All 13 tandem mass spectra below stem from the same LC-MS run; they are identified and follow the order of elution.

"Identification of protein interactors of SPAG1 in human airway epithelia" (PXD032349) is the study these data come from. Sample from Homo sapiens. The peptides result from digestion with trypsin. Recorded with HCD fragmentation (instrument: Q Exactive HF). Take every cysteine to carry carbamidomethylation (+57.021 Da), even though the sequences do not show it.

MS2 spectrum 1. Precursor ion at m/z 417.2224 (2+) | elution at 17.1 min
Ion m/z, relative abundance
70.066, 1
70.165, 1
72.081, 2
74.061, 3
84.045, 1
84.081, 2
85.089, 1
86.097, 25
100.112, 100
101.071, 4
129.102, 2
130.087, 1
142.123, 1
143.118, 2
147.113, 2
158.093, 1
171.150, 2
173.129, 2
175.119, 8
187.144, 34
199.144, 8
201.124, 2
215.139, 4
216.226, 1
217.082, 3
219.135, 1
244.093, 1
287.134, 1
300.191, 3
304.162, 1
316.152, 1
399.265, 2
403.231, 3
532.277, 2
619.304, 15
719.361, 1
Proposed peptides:
  TLSEVER (99%)
Intensity explained: 45%; From protein: Sperm-associated antigen 1 (SPAG1, Q07617)
Marked peaks:
72.081: imm(V)
74.061: a1
84.045: imm(E-H2O)
86.097: imm(L/I)
158.093: y1-NH3
173.129: int(LS-CO)
175.119: y1
187.144: a2
201.124: int(LS)
215.139: b2
217.082: int(SE)
287.134: y2-NH3
304.162: y2
316.152: int(SEV)
403.231: y3
532.277: y4
619.304: y5

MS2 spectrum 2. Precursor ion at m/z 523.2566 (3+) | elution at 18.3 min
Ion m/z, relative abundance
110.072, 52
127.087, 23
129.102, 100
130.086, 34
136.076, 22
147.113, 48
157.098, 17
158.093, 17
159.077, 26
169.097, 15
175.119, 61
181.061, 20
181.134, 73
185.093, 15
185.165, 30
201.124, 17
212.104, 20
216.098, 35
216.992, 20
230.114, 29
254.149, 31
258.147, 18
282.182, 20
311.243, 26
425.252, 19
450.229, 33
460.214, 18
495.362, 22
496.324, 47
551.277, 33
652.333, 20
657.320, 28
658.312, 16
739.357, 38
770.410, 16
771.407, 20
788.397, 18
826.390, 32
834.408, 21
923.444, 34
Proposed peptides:
  SQSAAVTPSSTTSSTR (99%)
Intensity explained: 28%; From protein: Proteasomal ubiquitin receptor ADRM1 (ADRM1, Q16186)
Marked peaks:
158.093: y1-NH3
175.119: y1
212.104: int(SAA-H2O)
216.098: b2
230.114: int(SAA)
450.229: y4
551.277: y5
739.357: y7
826.390: y8
923.444: y9

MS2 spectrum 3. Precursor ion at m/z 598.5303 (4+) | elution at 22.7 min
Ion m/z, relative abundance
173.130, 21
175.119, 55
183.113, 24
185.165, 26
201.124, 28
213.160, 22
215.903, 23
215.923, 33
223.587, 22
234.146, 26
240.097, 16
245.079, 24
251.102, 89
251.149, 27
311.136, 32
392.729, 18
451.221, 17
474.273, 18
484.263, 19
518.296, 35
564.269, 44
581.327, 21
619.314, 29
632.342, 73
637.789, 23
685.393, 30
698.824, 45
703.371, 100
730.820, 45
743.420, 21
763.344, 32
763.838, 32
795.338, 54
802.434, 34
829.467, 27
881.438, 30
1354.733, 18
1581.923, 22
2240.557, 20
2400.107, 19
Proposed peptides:
  RQAQQDRDEM(ox)ADEVANGNLSK (90%)
Intensity explained: 36%; From protein: Myosin-14 (MYH14, Q7Z406)
Marked peaks:
234.146: y2
392.729: y8-H2O(2+)
484.263: b4
518.296: y5
564.269: b9(2+)
632.342: y6
637.789: b10(2+)
703.371: y7
730.820: b12(2+)
795.338: b13(2+)
802.434: y8

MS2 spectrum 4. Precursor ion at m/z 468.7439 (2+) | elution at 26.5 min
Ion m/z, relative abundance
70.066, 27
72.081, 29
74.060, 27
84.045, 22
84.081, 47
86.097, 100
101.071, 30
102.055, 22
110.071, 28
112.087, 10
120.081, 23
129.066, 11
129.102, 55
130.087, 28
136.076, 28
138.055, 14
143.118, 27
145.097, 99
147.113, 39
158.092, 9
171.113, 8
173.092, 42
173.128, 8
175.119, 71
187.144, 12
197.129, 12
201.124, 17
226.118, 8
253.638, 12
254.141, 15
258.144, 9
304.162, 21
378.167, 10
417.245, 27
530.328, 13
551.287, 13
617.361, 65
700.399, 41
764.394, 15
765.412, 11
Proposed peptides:
  TAM(ox)SLIER (99%)
Intensity explained: 55%; From protein: Activating signal cointegrator 1 complex subunit 3 (ASCC3, Q8N3C0)
Marked peaks:
74.060: a1
84.045: imm(E-H2O)
86.097: imm(L/I)
102.055: imm(E)
112.087: imm(R-NH3)
145.097: a2
158.092: y1-NH3
173.092: b2
173.128: int(SL-CO)
175.119: y1
201.124: int(SL)
304.162: y2
417.245: y3
530.328: y4
617.361: y5
700.399: y6-CH4SO
764.394: y6

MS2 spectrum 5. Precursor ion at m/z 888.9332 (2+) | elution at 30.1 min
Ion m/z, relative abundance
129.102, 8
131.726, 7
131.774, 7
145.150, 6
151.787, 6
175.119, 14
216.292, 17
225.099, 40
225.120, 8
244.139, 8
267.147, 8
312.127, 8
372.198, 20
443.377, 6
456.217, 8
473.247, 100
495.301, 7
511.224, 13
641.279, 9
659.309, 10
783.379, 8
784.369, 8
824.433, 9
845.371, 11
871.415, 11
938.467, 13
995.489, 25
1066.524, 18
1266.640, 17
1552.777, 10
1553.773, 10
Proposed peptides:
  SHSQASLAGPGPVDPSNR (90%)
Intensity explained: 61%; From protein: Cingulin (CGN, Q9P2M7)
Marked peaks:
175.119: y1
225.099: b2
312.127: b3
456.217: y4-NH3
473.247: y4
511.224: b5
938.467: y9
995.489: y10
1066.524: y11
1266.640: y13
1552.777: y16
1553.773: y16+i

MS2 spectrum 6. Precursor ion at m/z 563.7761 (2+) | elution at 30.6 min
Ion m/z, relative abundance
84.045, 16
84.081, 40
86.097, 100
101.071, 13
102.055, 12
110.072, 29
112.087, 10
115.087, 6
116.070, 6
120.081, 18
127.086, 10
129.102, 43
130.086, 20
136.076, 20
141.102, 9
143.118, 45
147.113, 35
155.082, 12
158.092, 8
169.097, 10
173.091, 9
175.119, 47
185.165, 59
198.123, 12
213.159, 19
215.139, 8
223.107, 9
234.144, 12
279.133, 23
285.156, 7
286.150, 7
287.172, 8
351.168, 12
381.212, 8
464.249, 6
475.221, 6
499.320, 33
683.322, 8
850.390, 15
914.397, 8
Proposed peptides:
  LVEEQM(ox)FSK (98%)
Intensity explained: 55%; From protein: Cilia- and flagella-associated protein 53 (CFAP53, Q96M91)
Marked peaks:
84.045: imm(E-H2O)
84.081: imm(K-NH3)
86.097: imm(L/I)
101.071: imm(Q)
102.055: imm(E)
120.081: imm(F)
129.102: y1-H2O
130.086: y1-NH3
147.113: y1
185.165: a2
213.159: b2
234.144: y2
381.212: y3
464.249: y4-CH4SO
850.390: y7-CH4SO
914.397: y7

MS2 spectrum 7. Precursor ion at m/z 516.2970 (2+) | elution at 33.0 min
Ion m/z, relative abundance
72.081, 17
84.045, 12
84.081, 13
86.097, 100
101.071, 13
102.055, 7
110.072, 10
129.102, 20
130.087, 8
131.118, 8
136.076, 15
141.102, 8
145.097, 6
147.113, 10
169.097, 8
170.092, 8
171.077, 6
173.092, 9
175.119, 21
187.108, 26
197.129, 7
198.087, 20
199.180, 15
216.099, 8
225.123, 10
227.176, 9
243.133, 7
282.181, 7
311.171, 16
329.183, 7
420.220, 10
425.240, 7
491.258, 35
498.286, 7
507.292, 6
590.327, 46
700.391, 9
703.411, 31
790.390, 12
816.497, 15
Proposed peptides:
  QSIIVAASSR (99%)
Intensity explained: 64%; From protein: FERM, ARHGEF and pleckstrin domain-containing protein 1 (FARP1, Q9Y4F1)
Marked peaks:
72.081: imm(V)
84.045: imm(Q-NH3)
86.097: imm(L/I)
101.071: a1
175.119: y1
198.087: b2-H2O
199.180: int(II-CO)
216.099: b2
227.176: int(II)
311.171: b3-H2O
329.183: b3
420.220: y4
425.240: b4-NH3
491.258: y5
507.292: precursor-H2O(2+)
590.327: y6
703.411: y7
816.497: y8

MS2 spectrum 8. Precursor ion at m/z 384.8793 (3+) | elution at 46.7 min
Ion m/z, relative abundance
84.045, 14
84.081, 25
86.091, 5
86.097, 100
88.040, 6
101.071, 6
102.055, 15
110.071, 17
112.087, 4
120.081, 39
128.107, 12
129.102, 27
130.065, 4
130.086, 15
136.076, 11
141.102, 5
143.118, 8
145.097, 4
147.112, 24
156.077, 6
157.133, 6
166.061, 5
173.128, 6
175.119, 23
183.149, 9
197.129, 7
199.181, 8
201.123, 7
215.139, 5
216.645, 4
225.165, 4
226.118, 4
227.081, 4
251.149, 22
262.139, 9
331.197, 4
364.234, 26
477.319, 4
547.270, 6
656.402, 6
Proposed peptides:
  IHLLEGDLDK (99%)
Intensity explained: 60%; From protein: BBSome complex member BBS4 (BBS4, Q96RK4)
Marked peaks:
84.045: imm(E-H2O)
84.081: imm(K-NH3)
86.097: imm(L/I)
88.040: imm(D)
102.055: imm(E)
110.071: imm(H)
129.102: y1-H2O
130.086: y1-NH3
147.112: y1
251.149: b2
262.139: y2
364.234: b3
477.319: b4
547.270: y5

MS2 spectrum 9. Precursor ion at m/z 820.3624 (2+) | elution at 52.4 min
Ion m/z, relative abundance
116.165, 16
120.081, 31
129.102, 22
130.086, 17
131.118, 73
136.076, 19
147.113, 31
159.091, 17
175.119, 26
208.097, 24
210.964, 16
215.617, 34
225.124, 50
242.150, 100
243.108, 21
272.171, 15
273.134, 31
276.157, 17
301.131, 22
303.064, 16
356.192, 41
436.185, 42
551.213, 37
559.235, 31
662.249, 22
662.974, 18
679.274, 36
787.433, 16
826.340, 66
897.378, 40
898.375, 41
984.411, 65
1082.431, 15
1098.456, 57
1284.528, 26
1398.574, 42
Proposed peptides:
  LQNWNSAFQDCEK (99%)
Intensity explained: 73%; From protein: Sperm-associated antigen 1 (SPAG1, Q07617)
Marked peaks:
120.081: imm(F)
129.102: y1-H2O
130.086: y1-NH3
147.113: y1
159.091: imm(W)
225.124: b2-NH3
242.150: b2
243.108: int(QN)
273.134: int(NW-CO)
276.157: y2
301.131: int(NW)
356.192: b3
436.185: y3
551.213: y4
662.249: y5-NH3
679.274: y5
826.340: y6
897.378: y7
898.375: y7+i
984.411: y8
1098.456: y9
1284.528: y10
1398.574: y11

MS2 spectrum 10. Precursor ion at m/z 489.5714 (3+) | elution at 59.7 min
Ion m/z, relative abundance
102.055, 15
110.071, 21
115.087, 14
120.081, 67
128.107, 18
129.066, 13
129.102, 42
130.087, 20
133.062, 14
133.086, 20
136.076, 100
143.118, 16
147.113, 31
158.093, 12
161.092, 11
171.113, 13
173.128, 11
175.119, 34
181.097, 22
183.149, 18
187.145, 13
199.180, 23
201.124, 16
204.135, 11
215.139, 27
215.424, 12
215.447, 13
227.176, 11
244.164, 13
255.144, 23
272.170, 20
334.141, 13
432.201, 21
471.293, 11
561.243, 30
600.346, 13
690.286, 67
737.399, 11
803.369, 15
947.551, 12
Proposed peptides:
  TSYAQLLEECPR (99%)
Intensity explained: 41%; From protein: Epiplakin (EPPK1, P58107)
Marked peaks:
102.055: imm(E)
136.076: imm(Y)
158.093: y1-NH3
161.092: a2
175.119: y1
255.144: y2-NH3
272.170: y2
334.141: b3-H2O
432.201: y3
561.243: y4
690.286: y5
803.369: y6

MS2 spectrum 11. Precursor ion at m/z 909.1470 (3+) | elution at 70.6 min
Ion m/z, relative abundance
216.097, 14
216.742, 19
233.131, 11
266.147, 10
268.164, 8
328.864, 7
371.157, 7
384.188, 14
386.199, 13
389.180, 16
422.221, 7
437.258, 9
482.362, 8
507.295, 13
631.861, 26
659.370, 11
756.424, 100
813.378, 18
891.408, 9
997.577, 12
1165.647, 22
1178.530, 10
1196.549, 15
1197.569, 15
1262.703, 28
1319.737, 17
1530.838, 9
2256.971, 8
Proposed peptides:
  SGAVAGGPDTPSAQPLGPPALQPGPGLSTK (90%)
Intensity explained: 74%; From protein: FERM, ARHGEF and pleckstrin domain-containing protein 2 (FARP2, O94887)
Marked peaks:
216.097: b3
266.147: int(PPA)
268.164: int(PLG)
371.157: int(GPDT)
384.188: int(PSAQ)
386.199: b5
507.295: int(PPALQ)
631.861: y13(2+)
659.370: y7
756.424: y8
813.378: b10
997.577: y10
1165.647: y12
1178.530: b14-H2O
1196.549: b14
1262.703: y13
1319.737: y14

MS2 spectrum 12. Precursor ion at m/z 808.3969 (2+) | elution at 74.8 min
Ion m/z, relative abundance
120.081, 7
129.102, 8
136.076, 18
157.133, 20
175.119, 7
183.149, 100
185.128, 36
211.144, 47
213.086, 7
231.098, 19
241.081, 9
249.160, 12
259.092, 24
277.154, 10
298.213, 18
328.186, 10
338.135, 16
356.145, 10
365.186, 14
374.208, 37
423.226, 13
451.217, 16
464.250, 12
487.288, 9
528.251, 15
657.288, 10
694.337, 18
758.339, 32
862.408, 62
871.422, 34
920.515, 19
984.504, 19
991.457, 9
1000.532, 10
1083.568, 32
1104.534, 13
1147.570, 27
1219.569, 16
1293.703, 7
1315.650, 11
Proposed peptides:
  EEPIYIITEYM(ox)AK (99%)
Intensity explained: 48%; From protein: Tyrosine-protein kinase Lyn (LYN, P07948)
Marked peaks:
129.102: y1-H2O
136.076: imm(Y)
231.098: a2
241.081: b2-H2O
259.092: b2
338.135: b3-H2O
356.145: b3
365.186: y3
374.208: int(PIY)
451.217: b4-H2O
464.250: y4-CH4SO
487.288: int(PIYI)
528.251: y4
657.288: y5
694.337: y6-CH4SO
758.339: y6
871.422: y7
984.504: y8
1083.568: y9-CH4SO
1147.570: y9
1293.703: y11-CH4SO

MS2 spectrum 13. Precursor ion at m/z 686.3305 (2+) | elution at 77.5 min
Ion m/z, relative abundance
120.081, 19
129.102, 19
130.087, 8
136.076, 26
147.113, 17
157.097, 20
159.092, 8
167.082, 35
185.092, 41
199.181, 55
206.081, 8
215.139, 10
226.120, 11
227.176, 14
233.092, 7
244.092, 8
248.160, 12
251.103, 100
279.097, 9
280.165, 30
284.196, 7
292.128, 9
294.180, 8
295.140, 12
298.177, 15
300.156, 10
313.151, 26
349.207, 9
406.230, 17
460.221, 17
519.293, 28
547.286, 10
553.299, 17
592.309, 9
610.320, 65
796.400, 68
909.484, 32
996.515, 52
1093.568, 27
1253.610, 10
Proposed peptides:
  DYPSLWGFGTTK (99%)
Intensity explained: 74%; From protein: Sperm-associated antigen 1 (SPAG1, Q07617)
Marked peaks:
120.081: imm(F)
129.102: y1-H2O
130.087: y1-NH3
136.076: imm(Y)
147.113: y1
157.097: int(PS-CO)
159.092: imm(W)
167.082: int(PS-H2O)
185.092: int(PS)
248.160: y2
251.103: a2
279.097: b2
280.165: int(PSL-H2O)
298.177: int(PSL)
349.207: y3
406.230: y4
547.286: y10(2+)
553.299: y5
592.309: y6-H2O
610.320: y6
796.400: y7
909.484: y8
996.515: y9
1093.568: y10